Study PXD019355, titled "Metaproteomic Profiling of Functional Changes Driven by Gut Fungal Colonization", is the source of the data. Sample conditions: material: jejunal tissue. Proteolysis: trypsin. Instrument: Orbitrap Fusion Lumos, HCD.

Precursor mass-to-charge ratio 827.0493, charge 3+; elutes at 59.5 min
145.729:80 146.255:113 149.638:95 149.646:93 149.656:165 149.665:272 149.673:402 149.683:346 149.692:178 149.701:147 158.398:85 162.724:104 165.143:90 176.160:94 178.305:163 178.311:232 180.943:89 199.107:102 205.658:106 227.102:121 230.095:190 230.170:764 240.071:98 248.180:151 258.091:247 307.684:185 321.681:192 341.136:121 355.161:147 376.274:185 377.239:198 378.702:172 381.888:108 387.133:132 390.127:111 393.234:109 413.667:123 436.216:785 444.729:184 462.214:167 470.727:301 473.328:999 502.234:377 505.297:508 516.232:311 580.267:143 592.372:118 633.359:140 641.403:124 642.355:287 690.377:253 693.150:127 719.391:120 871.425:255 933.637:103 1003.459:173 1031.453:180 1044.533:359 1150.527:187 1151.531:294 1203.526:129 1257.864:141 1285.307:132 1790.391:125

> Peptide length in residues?
The peptide has 16 residues.

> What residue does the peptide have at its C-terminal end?
Lysine, written K.

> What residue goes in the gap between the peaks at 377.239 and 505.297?
Here the gap is 128.058, a match for glutamine (Q) with its residue mass of 128.059.

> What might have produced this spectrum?
  (tmt)-FQHNDC(cam)FPC(cam)PEQGC(cam)PK(tmt) (99%)

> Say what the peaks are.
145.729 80 n/a
146.255 113 n/a
149.638 95 n/a
149.646 93 n/a
149.656 165 n/a
149.665 272 n/a
149.673 402 n/a
149.683 346 n/a
149.692 178 n/a
149.701 147 n/a
158.398 85 n/a
162.724 104 n/a
165.143 90 n/a
176.160 94 n/a
178.305 163 n/a
178.311 232 n/a
180.943 89 n/a
199.107 102 n/a
205.658 106 n/a
227.102 121 n/a
230.095 190 n/a
230.170 764 whole tag
240.071 98 n/a
248.180 151 n/a
258.091 247 n/a
307.684 185 n/a
321.681 192 b3++
341.136 121 n/a
355.161 147 PEQ internal
376.274 185 y1
377.239 198 b1
378.702 172 b4++
381.888 108 n/a
387.133 132 C(cam)PE internal
390.127 111 n/a
393.234 109 n/a
413.667 123 n/a
436.216 785 b5++
444.729 184 n/a
462.214 167 n/a
470.727 301 n/a
473.328 999 y2
502.234 377 n/a
505.297 508 b2
516.232 311 b6++
580.267 143 n/a
592.372 118 n/a
633.359 140 y3
641.403 124 n/a
642.355 287 b3
690.377 253 y4
693.150 127 n/a
719.391 120 n/a
871.425 255 b5
933.637 103 n/a
1003.459 173 a6
1031.453 180 b6
1044.533 359 y7
1150.527 187 n/a
1151.531 294 n/a
1203.526 129 n/a
1257.864 141 n/a
1285.307 132 n/a
1790.391 125 n/a

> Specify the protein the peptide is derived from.
Pancreatic lipase-related protein 2 (Pnliprp2, P17892), residues 323 to 338.

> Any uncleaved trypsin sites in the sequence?
Missed sites: 0.

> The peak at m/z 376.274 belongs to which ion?
m/z 376.274 is labelled y1, which refers to the last residue (K), charge 1+.

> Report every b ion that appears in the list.
b1, b2, b3, b4, b5 and b6.